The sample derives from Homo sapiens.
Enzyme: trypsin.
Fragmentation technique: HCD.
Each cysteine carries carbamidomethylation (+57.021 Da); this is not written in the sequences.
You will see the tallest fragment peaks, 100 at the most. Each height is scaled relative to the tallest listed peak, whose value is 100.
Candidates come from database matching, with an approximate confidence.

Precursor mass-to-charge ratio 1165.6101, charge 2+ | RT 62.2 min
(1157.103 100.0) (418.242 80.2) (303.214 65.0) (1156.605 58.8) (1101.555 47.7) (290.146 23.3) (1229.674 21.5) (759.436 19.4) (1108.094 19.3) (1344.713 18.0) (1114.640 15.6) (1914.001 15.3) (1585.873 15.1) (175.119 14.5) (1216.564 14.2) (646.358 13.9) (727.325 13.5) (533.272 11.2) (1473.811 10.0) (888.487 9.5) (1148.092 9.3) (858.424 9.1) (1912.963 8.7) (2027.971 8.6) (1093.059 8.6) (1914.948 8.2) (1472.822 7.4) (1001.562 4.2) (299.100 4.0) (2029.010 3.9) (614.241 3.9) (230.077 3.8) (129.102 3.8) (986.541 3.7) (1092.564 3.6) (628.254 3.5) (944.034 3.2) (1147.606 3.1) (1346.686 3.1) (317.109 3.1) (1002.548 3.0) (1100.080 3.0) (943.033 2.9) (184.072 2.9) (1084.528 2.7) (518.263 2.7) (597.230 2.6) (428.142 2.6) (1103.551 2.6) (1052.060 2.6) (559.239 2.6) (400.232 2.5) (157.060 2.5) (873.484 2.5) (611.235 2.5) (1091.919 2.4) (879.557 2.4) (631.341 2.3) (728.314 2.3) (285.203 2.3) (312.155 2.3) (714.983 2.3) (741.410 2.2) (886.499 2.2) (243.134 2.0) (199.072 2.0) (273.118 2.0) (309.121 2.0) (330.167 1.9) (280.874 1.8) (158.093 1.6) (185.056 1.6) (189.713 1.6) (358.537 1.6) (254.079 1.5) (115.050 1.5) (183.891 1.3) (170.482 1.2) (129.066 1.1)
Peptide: N[Deamidated]NSELSVLKDDILEILDDRK (95%)
From protein: Epidermal growth factor receptor kinase substrate 8 (EPS8, Q12929); Protein's organism: Homo sapiens; Order not fixed by the main ion series: S6-V7
Marked peaks: 303.214 y_2+, 418.242 y_3+, 533.272 y_4+, 646.358 y_5+, 759.436 y_6+, 888.487 y_7+, 1001.562 y_8+, 1114.640 y_9+, 1229.674 y_10+, 1344.713 y_11+, 1472.822 y_12+, 1585.873 y_13+, 886.499 y_15++, 943.033 y_16++, 1108.094 y_19++, 230.077 b_2+, 317.109 b_3+, 559.239 b_5+, 858.424 b_8+, 1101.555 b_10+, 1216.564 b_11+, 1912.963 b_17+, 2027.971 b_18+, 1092.564 b_19++, 129.102 y_1-H2O+, 285.203 y_2-H2O+, 400.232 y_3-H2O+, 299.100 b_3-H2O+, 428.142 b_4-H2O+, 628.254 b_6-H2O+, 727.325 b_7-H2O+, 728.314 b_7-NH3+, 1084.528 b_10-NH3+, 1156.605 precursor-H2O++, 1157.103 precursor-NH3++, 243.134 int(EL), 312.155 int(SEL-H2O), 330.167 int(SEL), 1093.059 b_19++ 13C